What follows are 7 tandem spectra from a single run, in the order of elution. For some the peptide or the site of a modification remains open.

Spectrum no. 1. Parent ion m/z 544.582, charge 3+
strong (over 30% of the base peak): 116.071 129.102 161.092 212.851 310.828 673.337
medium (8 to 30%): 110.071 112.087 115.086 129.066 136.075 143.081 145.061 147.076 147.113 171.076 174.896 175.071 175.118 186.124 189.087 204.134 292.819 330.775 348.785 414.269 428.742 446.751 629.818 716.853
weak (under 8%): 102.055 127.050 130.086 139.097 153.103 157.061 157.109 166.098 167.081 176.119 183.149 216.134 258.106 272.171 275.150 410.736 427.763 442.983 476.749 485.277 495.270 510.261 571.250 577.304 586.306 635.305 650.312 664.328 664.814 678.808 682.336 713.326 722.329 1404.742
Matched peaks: 147.113 -> y1, 204.134 -> y2, 414.269 -> y4, 476.749 -> y8²⁺, 635.305 -> y11²⁺, 678.808 -> y12²⁺, 722.329 -> y13²⁺, 189.087 -> b2, 129.102 -> y1-H2O, 130.086 -> y1-NH3, 186.124 -> y2-H2O, 427.763 -> y8-H3PO4²⁺, 485.277 -> y9-H3PO4²⁺, 586.306 -> y11-H3PO4²⁺, 629.818 -> y12-H3PO4²⁺, 673.337 -> y13-H3PO4²⁺, 713.326 -> y13-H2O²⁺, 716.853 -> y14-H3PO4²⁺, 171.076 -> b2-H2O, 258.106 -> b3-H2O, 161.092 -> a2, 112.087 -> imm. R-NH3
Candidates, best first:
- TSSSSDDSKRS[Phospho]PLGK [0.80]
- TSSSSDDS[Phospho]KRSPLGK [0.15]
Too few site-determining ions to place the modification firmly.

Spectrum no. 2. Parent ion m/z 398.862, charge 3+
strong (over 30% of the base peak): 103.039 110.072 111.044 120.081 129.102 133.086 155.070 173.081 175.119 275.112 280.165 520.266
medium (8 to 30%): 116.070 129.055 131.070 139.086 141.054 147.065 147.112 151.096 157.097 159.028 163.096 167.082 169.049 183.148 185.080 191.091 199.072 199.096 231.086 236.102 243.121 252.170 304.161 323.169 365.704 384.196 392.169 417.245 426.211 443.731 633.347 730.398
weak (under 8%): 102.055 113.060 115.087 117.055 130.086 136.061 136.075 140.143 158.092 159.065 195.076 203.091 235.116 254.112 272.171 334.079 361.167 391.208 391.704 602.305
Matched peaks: 147.112 -> y1, 520.266 -> y4, 633.347 -> y5, 730.398 -> y6, 365.704 -> y6²⁺, 361.167 -> y9³⁺, 129.102 -> y1-H2O, 130.086 -> y1-NH3, 443.731 -> y8-H3PO4²⁺, 280.165 -> b3-H3PO4, 183.148 -> a2
Candidates, best first:
- LPS[Phospho]SPLGC[Carbamidomethyl]RK [0.45]
- LPSS[Phospho]PLGC[Carbamidomethyl]RK [0.45]
Too few site-determining ions to place the modification firmly.

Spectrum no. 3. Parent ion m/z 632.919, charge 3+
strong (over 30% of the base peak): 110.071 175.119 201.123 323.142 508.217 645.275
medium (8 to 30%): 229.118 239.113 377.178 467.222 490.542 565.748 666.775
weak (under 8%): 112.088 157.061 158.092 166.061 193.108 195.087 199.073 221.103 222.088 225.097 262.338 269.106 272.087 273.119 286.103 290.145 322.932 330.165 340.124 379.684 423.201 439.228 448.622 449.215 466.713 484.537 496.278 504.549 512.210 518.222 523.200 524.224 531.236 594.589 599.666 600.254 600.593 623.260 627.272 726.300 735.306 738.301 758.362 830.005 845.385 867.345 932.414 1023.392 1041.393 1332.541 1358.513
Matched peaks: 175.119 -> y1, 290.145 -> y2, 377.178 -> y3, 508.217 -> y4, 645.275 -> y5, 323.142 -> y5²⁺, 758.362 -> y6, 379.684 -> y6²⁺, 845.385 -> y7, 423.201 -> y7²⁺, 932.414 -> y8, 466.713 -> y8²⁺, 531.236 -> y9²⁺, 523.200 -> y13³⁺, 229.118 -> b2, 330.165 -> b3, 467.222 -> b4, 158.092 -> y1-NH3, 273.119 -> y2-NH3, 627.272 -> y5-H2O, 565.748 -> y10-H3PO4²⁺, 623.260 -> y11-H3PO4²⁺, 1332.541 -> y12-H3PO4, 666.775 -> y12-H3PO4²⁺, 735.306 -> y13-H3PO4²⁺, 449.215 -> b4-H2O, 738.301 -> b7-H3PO4, 867.345 -> b8-H3PO4, 201.123 -> a2, 439.228 -> a4, 600.254 -> p-H3PO4³⁺, 221.103 -> internal TH-H2O, 225.097 -> internal HS, 239.113 -> internal TH, 269.106 -> internal HM, 340.124 -> internal HSD, 110.071 -> imm. H, 112.088 -> imm. R-NH3
Candidates, best first:
- DLTHSDS[Phospho]ESSLHMSDR [0.98]

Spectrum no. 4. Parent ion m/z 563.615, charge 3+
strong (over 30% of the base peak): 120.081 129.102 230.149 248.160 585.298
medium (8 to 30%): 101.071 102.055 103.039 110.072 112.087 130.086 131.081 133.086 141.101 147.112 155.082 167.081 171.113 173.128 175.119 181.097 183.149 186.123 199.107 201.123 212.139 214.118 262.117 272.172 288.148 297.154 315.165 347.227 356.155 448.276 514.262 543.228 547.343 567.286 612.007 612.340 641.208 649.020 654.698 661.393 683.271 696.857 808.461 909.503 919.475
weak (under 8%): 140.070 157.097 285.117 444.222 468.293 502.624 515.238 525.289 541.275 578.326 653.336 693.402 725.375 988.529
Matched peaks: 147.112 -> y1, 248.160 -> y2, 347.227 -> y3, 448.276 -> y4, 547.343 -> y5, 661.393 -> y6, 808.461 -> y7, 909.503 -> y8, 230.149 -> b2, 683.271 -> b7, 129.102 -> y1-H2O, 130.086 -> y1-NH3, 212.139 -> b2-H2O, 514.262 -> b6-H3PO4, 585.298 -> b7-H3PO4, 297.154 -> internal NVT-H2O, 315.165 -> internal NVT, 120.081 -> imm. F
Candidates, best first:
- TKS[Phospho]TGGAPTFNVTVTK [0.45]
- TKST[Phospho]GGAPTFNVTVTK [0.30]
- T[Phospho]KSTGGAPTFNVTVTK [0.25]
Too few site-determining ions to place the modification firmly.

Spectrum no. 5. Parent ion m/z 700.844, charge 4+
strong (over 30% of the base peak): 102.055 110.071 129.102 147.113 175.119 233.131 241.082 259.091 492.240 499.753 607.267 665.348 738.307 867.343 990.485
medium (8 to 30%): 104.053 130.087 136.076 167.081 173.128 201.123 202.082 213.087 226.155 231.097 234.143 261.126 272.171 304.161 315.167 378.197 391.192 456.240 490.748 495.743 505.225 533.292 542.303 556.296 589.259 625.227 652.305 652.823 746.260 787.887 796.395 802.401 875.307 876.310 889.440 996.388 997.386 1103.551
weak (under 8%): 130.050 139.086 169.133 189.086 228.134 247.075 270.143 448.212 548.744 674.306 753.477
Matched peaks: 147.113 -> y1, 234.143 -> y2, 378.197 -> y4, 665.348 -> y7, 802.401 -> y8, 889.440 -> y9, 990.485 -> y10, 495.743 -> y10²⁺, 1103.551 -> y11, 652.823 -> y13²⁺, 796.395 -> y16²⁺, 505.225 -> b8²⁺, 548.744 -> b9²⁺, 129.102 -> y1-H2O, 130.087 -> y1-NH3, 787.887 -> y16-NH3²⁺, 456.240 -> b8-H3PO4²⁺, 499.753 -> b9-H3PO4²⁺, 556.296 -> b10-H3PO4²⁺, 315.167 -> internal SLN, 110.071 -> imm. H
Candidates, best first:
- IKRQNS[Phospho]SDSISSLNSITSHSSIGSSK [0.50]
- IKRQNSS[Phospho]DSISSLNSITSHSSIGSSK [0.40]
Too few site-determining ions to place the modification firmly.

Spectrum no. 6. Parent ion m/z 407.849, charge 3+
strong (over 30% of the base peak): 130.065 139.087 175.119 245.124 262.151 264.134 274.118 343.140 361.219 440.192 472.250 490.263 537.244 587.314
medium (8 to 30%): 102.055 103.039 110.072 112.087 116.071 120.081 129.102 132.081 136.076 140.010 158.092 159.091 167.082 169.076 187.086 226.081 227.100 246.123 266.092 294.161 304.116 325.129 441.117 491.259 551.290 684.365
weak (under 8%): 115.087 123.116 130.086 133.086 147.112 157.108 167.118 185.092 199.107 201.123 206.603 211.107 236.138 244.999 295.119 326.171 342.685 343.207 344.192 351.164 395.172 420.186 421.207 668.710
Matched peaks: 175.119 -> y1, 262.151 -> y2, 361.219 -> y3, 490.263 -> y4, 587.314 -> y5, 294.161 -> y5²⁺, 684.365 -> y6, 342.685 -> y6²⁺, 274.118 -> b2, 441.117 -> b3, 157.108 -> y1-H2O, 158.092 -> y1-NH3, 245.124 -> y2-NH3, 343.207 -> y3-H2O, 344.192 -> y3-NH3, 472.250 -> y4-H2O, 343.140 -> b3-H3PO4, 440.192 -> b4-H3PO4, 537.244 -> b5-H3PO4, 246.123 -> a2, 199.107 -> internal PE-CO, 227.100 -> internal PE, 326.171 -> internal PEV, 421.207 -> internal PPPE, 102.055 -> imm. E, 112.087 -> imm. R-NH3, 159.091 -> imm. W
Candidates, best first:
- SWS[Phospho]PPPEVSR [0.95]

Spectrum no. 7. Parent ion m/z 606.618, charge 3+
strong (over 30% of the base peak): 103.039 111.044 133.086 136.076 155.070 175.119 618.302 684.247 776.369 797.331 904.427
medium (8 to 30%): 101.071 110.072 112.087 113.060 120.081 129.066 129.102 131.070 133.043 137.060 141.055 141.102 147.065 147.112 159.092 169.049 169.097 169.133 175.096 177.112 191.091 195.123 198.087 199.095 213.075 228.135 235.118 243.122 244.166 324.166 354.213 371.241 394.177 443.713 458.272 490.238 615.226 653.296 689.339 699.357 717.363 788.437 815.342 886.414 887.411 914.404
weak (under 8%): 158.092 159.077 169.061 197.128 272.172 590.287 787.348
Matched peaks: 175.119 -> y1, 371.241 -> y3, 458.272 -> y4, 618.302 -> y5, 689.339 -> y6, 776.369 -> y7, 904.427 -> y8, 615.226 -> b5, 815.342 -> b7, 914.404 -> b8, 158.092 -> y1-NH3, 354.213 -> y3-NH3, 886.414 -> y8-H2O, 887.411 -> y8-NH3, 443.713 -> y8-H2O²⁺, 684.247 -> b6-H2O, 717.363 -> b7-H3PO4, 797.331 -> b7-H2O, 787.348 -> a7, 159.077 -> internal SA, 169.133 -> internal PV-CO, 197.128 -> internal PV, 228.135 -> internal VQ, 101.071 -> imm. Q, 112.087 -> imm. R-NH3, 133.043 -> imm. C(cam), 136.076 -> imm. Y
Candidates, best first:
- ARS[Phospho]YGSLVQSAC[Carbamidomethyl]SPVR [0.95]

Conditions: The sample was sourced from Homo sapiens. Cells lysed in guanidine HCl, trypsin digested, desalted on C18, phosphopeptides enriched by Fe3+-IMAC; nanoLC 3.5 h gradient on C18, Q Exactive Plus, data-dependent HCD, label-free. Proteins were digested with trypsin. The measurements used Q Exactive Plus as the mass spectrometer and HCD for fragmentation.